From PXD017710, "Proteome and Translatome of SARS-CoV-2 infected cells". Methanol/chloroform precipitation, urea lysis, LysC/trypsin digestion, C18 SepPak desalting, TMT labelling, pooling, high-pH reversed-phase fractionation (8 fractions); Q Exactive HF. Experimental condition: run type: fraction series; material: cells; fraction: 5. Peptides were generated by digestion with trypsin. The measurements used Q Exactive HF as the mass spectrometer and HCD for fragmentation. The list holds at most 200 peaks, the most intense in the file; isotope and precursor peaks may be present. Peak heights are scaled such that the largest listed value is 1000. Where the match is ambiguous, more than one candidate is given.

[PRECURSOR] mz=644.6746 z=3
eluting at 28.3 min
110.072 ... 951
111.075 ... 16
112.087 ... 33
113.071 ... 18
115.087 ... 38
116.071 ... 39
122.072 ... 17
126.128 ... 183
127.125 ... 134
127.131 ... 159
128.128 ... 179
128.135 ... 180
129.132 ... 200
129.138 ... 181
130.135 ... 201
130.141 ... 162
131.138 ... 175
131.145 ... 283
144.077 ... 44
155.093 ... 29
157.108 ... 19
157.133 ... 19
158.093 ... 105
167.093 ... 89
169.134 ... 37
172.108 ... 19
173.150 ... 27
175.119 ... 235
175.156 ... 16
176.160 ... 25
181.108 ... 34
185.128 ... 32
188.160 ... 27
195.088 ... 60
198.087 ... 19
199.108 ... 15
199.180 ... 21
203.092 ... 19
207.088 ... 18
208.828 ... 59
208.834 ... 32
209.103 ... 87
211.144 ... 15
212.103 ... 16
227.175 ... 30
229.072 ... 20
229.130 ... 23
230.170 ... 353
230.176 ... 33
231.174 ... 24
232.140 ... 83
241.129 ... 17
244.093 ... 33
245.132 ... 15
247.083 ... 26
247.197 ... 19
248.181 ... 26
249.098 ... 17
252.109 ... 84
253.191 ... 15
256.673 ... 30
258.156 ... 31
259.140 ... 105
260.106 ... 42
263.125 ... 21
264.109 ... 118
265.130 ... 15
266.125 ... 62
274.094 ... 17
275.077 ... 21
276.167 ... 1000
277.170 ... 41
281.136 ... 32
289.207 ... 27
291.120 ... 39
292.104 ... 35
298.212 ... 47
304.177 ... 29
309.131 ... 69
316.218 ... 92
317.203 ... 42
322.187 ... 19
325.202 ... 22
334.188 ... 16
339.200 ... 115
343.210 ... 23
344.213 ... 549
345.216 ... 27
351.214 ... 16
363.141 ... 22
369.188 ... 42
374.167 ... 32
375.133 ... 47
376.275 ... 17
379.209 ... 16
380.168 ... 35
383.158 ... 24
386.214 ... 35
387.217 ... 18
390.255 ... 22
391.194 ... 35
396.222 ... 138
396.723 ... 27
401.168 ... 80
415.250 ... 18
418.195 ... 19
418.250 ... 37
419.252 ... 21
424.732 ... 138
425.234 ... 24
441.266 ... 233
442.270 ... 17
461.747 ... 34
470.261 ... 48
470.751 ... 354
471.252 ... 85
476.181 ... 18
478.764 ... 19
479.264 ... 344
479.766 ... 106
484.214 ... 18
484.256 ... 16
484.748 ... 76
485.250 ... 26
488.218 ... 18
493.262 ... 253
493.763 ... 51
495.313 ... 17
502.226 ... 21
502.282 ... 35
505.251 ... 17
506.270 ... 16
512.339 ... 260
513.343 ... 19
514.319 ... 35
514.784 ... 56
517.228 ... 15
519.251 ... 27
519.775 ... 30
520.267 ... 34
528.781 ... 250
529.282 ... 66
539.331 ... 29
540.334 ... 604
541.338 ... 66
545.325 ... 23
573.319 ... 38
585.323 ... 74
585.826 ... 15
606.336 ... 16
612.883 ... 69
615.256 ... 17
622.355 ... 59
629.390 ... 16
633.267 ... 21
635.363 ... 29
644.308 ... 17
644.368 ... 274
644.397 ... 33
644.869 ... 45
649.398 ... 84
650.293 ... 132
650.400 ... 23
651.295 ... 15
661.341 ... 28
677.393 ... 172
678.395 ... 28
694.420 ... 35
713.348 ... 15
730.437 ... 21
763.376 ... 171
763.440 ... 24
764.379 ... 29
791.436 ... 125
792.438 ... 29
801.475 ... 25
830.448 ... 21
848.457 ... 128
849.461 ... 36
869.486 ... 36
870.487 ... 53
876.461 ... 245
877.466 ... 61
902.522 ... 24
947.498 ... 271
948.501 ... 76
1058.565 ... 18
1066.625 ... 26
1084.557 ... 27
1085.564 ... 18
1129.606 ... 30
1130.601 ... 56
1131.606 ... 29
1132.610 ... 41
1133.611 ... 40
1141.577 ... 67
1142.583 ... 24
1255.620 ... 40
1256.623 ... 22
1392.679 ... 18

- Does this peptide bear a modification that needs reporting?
  Yes, as follows: a TMT 6/10/11-plex tag on the N-terminus.

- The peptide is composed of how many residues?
  The peptide is 15 residues long.

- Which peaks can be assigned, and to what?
    175.119 y1 +R
  276.167 y2 +T
  391.194 y3 +D
  519.251 y4 +Q
  650.293 y5 +M
  763.376 y6 +L
  876.461 y7 +L
  947.498 y8 +A
  1084.557 y9 +H
  1141.577 y10 +G
  1255.620 y11 +N
  1392.679 y12 +H
  344.213 b1 +[TMT6plex]-N
  441.266 b2 +P
  540.334 b3 +V
  677.393 b4 +H
  339.200 b4^2+
  791.436 b5 +N
  396.222 b5^2+
  848.457 b6 +G
  424.732 b6^2+
  493.262 b7^2+ +H
  528.781 b8^2+ +A
  585.323 b9^2+ +L
  157.108 y1-H2O
  158.093 y1-NH3
  258.156 y2-H2O
  259.140 y2-NH3
  374.167 y3-NH3
  502.226 y4-NH3
  633.267 y5-NH3
  830.448 b6-H2O
  484.256 b7-H2O^2+
  484.748 b7-NH3^2+
  519.775 b8-H2O^2+
  520.267 b8-NH3^2+
  316.218 a1
  512.339 a3
  649.398 a4
  763.440 a5
  157.133 internal-AL-CO
  167.093 internal-GH-CO
  181.108 internal-HA-CO
  185.128 internal-AL
  195.088 internal-GH
  199.180 internal-LL-CO
  209.103 internal-HA
  227.175 internal-LL
  244.093 internal-QD
  245.132 internal-LM
  252.109 internal-HN
  260.106 internal-MQ
  266.125 internal-GHA
  298.212 internal-ALL
  309.131 internal-HNG
  322.187 internal-HAL
  334.188 internal-PVH
  375.133 internal-MQD
  379.209 internal-GHAL
  380.168 internal-NGHA
  476.181 internal-MQDT
  488.218 internal-LMQD
  505.251 internal-PVHNG
  110.072 immonium H
  112.087 immonium R-NH3
  230.170 tag ion
  126.128 reporter ion
  127.125 reporter ion
  127.131 reporter ion
  128.128 reporter ion
  128.135 reporter ion
  129.132 reporter ion
  129.138 reporter ion
  130.135 reporter ion
  130.141 reporter ion
  131.138 reporter ion
  131.145 reporter ion
  111.075 immonium H isotope
  231.174 tag ion isotope
  277.170 y2 isotope
  345.216 b1 isotope
  396.723 b5^2+ isotope
  425.234 b6^2+ isotope
  442.270 b2 isotope
  485.250 b7-NH3^2+ isotope
  493.763 b7^2+ isotope
  513.343 a3 isotope
  529.282 b8^2+ isotope
  541.338 b3 isotope
  585.826 b9^2+ isotope
  650.400 a4 isotope
  651.295 y5 isotope
  678.395 b4 isotope
  764.379 y6 isotope
  792.438 b5 isotope
  849.461 b6 isotope
  877.466 y7 isotope
  948.501 y8 isotope
  1085.564 y9 isotope
  1142.583 y10 isotope
  1256.623 y11 isotope

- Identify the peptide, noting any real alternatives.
  [TMT6plex]-NPVHNGHALLMQDTR
Confidence in the match: confident

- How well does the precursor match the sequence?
  Against the calculated m/z of 644.6739, the error is +1.1 ppm.

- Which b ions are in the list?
  b1, b2, b3, b4, b5, b6, b7, b8 and b9.